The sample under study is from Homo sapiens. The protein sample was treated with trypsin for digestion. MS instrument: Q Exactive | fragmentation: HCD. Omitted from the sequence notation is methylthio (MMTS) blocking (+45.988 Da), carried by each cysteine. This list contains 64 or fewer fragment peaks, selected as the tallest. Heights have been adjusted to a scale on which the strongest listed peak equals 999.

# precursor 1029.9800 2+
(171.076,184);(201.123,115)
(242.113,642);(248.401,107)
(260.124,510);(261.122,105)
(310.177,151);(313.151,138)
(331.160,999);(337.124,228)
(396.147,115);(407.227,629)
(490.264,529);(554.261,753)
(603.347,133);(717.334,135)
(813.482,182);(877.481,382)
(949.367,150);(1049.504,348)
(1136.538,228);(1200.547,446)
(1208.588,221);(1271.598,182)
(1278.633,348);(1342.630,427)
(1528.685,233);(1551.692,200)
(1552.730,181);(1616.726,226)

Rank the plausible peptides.
STAALSGEAASCSPIIM[Oxidation]PYK - almost certain, 99%

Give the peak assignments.
310.18 y(2); 407.23 y(3); 554.26 y(4); 877.48 y(7); 1200.55 y(10); 1271.60 y(11); 1342.63 y(12); 1528.69 y(14); 260.12 b(3); 331.16 b(4); 717.33 b(8); 490.26 y(4)-CH4SO; 603.35 y(5)-CH4SO; 813.48 y(7)-CH4SO; 171.08 b(2)-H2O; 242.11 b(3)-H2O; 313.15 b(4)-H2O; 201.12 int. LS; 261.12 int. PY

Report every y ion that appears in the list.
y2, y3, y4, y7, y10, y11, y12 and y14.

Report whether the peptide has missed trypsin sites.
Zero missed sites.